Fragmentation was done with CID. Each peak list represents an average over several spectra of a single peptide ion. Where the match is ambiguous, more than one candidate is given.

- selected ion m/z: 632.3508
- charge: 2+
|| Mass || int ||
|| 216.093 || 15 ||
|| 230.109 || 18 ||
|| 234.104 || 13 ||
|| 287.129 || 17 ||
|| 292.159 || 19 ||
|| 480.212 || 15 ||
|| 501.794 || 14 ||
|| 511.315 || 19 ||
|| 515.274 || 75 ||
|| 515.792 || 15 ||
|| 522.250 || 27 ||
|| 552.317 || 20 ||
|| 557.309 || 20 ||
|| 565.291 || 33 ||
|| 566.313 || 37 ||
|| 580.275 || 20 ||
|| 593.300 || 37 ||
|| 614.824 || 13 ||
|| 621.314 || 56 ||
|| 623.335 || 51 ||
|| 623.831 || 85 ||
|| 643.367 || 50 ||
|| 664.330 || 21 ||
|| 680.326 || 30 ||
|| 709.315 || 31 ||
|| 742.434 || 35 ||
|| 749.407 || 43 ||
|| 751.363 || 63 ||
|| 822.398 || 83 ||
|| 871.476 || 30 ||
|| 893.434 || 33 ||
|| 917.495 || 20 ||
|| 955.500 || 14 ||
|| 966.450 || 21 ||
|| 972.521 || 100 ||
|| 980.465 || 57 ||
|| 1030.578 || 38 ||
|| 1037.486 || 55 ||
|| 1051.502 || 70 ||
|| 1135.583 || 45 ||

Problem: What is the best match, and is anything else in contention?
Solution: KYTEVKPALTN
Posterior probability: 99%
Competing matches: -

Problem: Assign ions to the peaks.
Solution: 216.093 = y(2)-H2O+, 234.104 = y(2)+, 292.159 = b(2)+, 515.274 = y(5)+, 515.792 = b(9)++, 522.250 = b(4)+, 557.309 = b(10)-H2O++, 566.313 = b(10)++, 621.314 = b(5)+, 623.335 = parent-H2O++, 623.831 = parent-NH3++, 643.367 = y(6)+, 742.434 = y(7)+, 749.407 = b(6)+, 871.476 = y(8)+, 917.495 = b(8)+, 955.500 = y(9)-NH3+, 972.521 = y(9)+, 1030.578 = b(9)+, 1135.583 = y(10)+

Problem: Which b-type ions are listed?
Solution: b2, b4, b5, b6, b8, b9 and b10.

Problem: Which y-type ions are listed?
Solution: y2, y5, y6, y7, y8, y9 and y10.